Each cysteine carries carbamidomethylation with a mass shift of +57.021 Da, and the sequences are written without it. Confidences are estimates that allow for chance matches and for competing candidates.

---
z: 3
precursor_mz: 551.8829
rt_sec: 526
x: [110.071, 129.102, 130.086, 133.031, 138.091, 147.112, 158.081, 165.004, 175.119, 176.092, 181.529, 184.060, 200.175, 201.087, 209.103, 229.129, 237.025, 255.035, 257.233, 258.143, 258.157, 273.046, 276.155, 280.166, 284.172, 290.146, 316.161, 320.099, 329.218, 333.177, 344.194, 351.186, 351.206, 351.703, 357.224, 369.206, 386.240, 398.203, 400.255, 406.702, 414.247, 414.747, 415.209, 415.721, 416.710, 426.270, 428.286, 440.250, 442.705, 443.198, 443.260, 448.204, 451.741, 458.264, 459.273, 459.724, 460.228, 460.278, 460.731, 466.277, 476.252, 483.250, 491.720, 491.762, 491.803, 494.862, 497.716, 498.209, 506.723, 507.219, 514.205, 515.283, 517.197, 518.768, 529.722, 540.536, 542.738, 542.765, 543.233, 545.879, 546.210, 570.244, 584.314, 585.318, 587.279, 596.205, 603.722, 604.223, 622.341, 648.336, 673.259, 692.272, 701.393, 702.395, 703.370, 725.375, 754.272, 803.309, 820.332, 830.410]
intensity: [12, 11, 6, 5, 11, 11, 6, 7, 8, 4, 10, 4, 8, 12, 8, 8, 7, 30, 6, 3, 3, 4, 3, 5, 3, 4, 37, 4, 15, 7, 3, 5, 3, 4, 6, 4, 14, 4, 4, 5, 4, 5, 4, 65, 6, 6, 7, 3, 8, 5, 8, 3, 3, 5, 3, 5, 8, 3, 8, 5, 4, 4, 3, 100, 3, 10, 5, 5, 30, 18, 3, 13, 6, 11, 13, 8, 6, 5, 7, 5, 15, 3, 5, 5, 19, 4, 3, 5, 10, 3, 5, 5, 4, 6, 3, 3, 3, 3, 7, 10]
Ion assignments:
| m/z | ion |
|---|---|
| 110.071 | imm H |
| 129.102 | y1-H2O |
| 130.086 | y1-NH3 |
| 147.112 | y1 |
| 258.143 | y2-H2O |
| 276.155 | y2 |
| 333.177 | y3 |
| 448.204 | y4 |
| 494.862 | y13^3 |
| 529.722 | y9^2 |
| 545.879 | parent-H2O^3 |
| 546.210 | b10^2 |
| 596.205 | b6 |
| 603.722 | b11^2 |
| 673.259 | y12^2 |
| 692.272 | y6 |
| 754.272 | b14^2 |
| 803.309 | y7-NH3 |
| 820.332 | y7 |
Interpretation: NGHDGDTHQEDDGEK
Confidence in the match: 90%
Mods: none
Monoisotopic mass: 1652.6299 Da
Precursor mass error: -1.8 ppm
Backbone bonds with an ion: 10 of 14
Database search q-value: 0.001
From protein: TLE family member 5 (TLE5, Q08117)
Measured neutral mass: 1652.627 Da
Stretches of unproven order: N1-G2, D4-D6, T7-H8

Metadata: The sample was sourced from Homo sapiens. Conditions of this sample: strain: K562; material: whole cells; treatment: in vivo crosslinking with DSBSO; dose: 2 mM DSBSO; extract: DBCO bead affinity enrichment of crosslinked peptides, size exclusion fractionation; fraction: SEC fraction 10. Proteolysis: trypsin. Instrument: Orbitrap Eclipse, HCD.